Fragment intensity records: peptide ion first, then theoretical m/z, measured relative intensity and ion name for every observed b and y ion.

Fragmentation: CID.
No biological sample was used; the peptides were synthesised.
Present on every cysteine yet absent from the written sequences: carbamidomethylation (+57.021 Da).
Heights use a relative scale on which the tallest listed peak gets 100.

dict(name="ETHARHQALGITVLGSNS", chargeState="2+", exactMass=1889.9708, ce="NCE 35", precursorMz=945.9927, mzs=[893.471,764.423,836.450,1044.533,1214.639,830.948,648.849,1414.755,881.471,860.412,792.934,847.452,707.881,931.449,677.346,732.354,658.347,477.230,607.823,576.299,726.900,522.770,595.295,1031.573,1101.555,1159.632,1296.691,551.281,762.418,1315.687,1452.792,1523.829,1527.839,439.194,790.430,960.536,364.146,368.156], intensities=[100,40,39,35,35,31,27,25,23,21,19,17,16,16,13,13,12,10,9,8,8,6,5,5,5,5,5,4,4,4,4,4,4,3,3,3,1,1], ion=["b17^2","b14^2","b16^2","b9","b11","y16^2","y13^2","b13","y17^2","b7","b15^2","y9","b13^2","b8","y7","b6","b12^2","y5","b11^2","y6","y14^2","b9^2","b5","y11","b10","y12","y13","b10^2","y15^2","b12","y14","y15","b14","b4","y8","y10","y4","b3"])

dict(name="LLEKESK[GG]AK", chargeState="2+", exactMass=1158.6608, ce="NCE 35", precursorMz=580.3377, mzs=[523.796,676.362,933.500,467.254,547.320,804.457,1013.563,227.175,402.732,356.218,613.356,484.313,471.766,942.525,460.288,700.388,507.285,218.150,242.660,338.685,1046.584,274.164,350.697], intensities=[100,95,81,76,76,70,40,27,26,19,19,18,17,17,16,10,9,8,7,4,3,2,2], ion=["y8^2","y5","y7","y7^2","y4","y6","b8","b2","y6^2","b3","b5","b4","b7^2","b7","y3","b6","b8^2","y2","b4^2","y5^2","y8","y4^2","b6^2"])

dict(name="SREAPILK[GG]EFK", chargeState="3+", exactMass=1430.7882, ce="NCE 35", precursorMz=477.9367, mzs=[654.357,665.362,389.727,271.140,778.446,384.224,294.181,444.220,505.293,767.441,423.224,327.682,569.814,643.349,333.184,541.273,494.795,373.183,147.113,244.140,530.313,891.530,446.269], intensities=[100,96,76,63,58,50,44,41,40,35,33,31,29,18,16,12,10,6,5,3,3,3,1], ion=["b6","y4","y5^2","b5^2","y5","b7^2","y2","b4","b8^2","b7","y3","b6^2","b9^2","b10^2","y4^2","b5","y7^2","b3","y1","b2","y8^2","y6","y6^2"])

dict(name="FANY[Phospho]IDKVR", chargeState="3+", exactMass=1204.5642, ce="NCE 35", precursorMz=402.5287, mzs=[494.237,529.755,219.113,437.215,175.119,274.187,517.309,576.185,630.393,201.645,315.700], intensities=[100,66,10,7,4,4,4,4,3,2,1], ion=["y7^2","y8^2","b2","y6^2","y1","y2","y4","b4","y5","y3^2","y5^2"])

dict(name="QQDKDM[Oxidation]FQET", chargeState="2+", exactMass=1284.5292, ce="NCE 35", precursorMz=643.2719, mzs=[583.743,1037.436,519.221,909.377,762.309,524.235,579.243,615.273,500.246,372.151,1029.419,249.108,457.700,914.392,377.167,515.213,786.297,455.192,671.271,257.124], intensities=[100,51,29,21,20,16,13,13,11,9,9,7,7,7,6,6,6,4,4,3], ion=["b9^2","b8","b8^2","b7","b6","y4","y9^2","b5","b4","b3","y8","y2","y7^2","y7","y3","y8^2","y6","b7^2","y5","b2"])

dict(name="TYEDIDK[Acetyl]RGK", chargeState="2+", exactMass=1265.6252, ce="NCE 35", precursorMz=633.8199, mzs=[530.341,501.764,873.479,1002.521,758.452,645.368,583.296,509.188,265.118,737.299,437.243,379.730,1063.505,360.235,394.161,622.272,1120.527,204.134,532.256,907.404,323.188,560.767], intensities=[100,71,64,64,60,49,35,33,29,20,19,12,9,8,8,8,7,2,2,2,1,1], ion=["y4","y8^2","y7","y8","y6","y5","y9^2","b4","b2","b6","y7^2","y6^2","b8","y3","b3","b5","b9","y2","b8^2","b7","y5^2","b9^2"])

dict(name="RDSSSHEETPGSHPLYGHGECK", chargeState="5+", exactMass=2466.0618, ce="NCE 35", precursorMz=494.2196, mzs=[530.748,354.168,469.868,480.223,482.221,592.252,613.275,307.143,464.691,515.215,670.290,400.170,635.768,335.649,704.298,719.830,533.231,671.304,321.817,594.268,599.277,720.982,850.351,446.199,513.905,272.135,425.679,436.186,539.913,770.354,447.872,687.288,1029.423,315.637,428.865,210.760,502.219,599.934,630.266,395.171,658.961,344.148,556.919,890.898,224.102,284.122,376.164,424.181,563.742,642.793,674.630,703.641,732.652,752.824,799.333,928.375,1060.488,645.620,677.968,774.326,963.435,1011.442], intensities=[100,48,43,35,35,35,33,29,29,25,25,24,23,21,20,20,19,19,18,15,10,10,10,9,9,8,8,8,8,8,7,7,7,6,6,5,5,5,5,4,4,3,3,3,2,2,2,2,2,2,2,2,2,2,2,2,2,1,1,1,1,1], ion=["y9^2","y9^3","b13^3","y13^3","y8^2","b11^2","b17^3","y2","b8^2","b9^2","b6","b7^2","b12^2","b6^2","b13^2","y13^2","b5","y12^2","y8^3","b16^3","y10^2","b20^3","y7","b4","y14^3","b2","y7^2","y3","b15^3","y14^2","y12^3","y6","b9","y5^2","y11^3","y5^3","b14^3","y16^3","y5","b11^3","b18^3","y6^2","y15^3","b16^2","b6^3","y7^3","b10^3","b12^3","b10^2","y11^2","y18^3","y19^3","y20^3","b14^2","b7","b8","y9","y17^3","b19^3","b21^3","y8","y18^2"])

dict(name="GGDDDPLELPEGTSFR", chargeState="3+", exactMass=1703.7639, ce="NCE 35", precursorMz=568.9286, mzs=[799.310,912.395,397.196,557.184,460.131,453.738,623.327,793.384,670.268,345.104,696.331,738.354,680.841,230.077,409.219,510.267,518.259,795.868], intensities=[100,84,55,52,30,23,20,18,12,7,7,7,5,4,4,4,4,4], ion=["b8","b9","y7^2","b6","b5","y8^2","y11^2","y7","b7","b4","y6","y13^2","y12^2","b3","y3","y4","y9^2","y14^2"])

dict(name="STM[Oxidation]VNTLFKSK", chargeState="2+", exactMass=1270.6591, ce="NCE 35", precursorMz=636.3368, mzs=[542.297,837.483,936.551,509.308,723.440,622.392,234.145,362.240,592.821,336.122,1083.587,1125.561,435.191,549.234,563.284,763.365], intensities=[100,73,53,40,33,27,20,20,20,13,13,13,7,7,7,7], ion=["y9^2","y7","y8","y4","y6","y5","y2","y3","y10^2","b3","y9","b10","b4","b5","b10^2","b7"])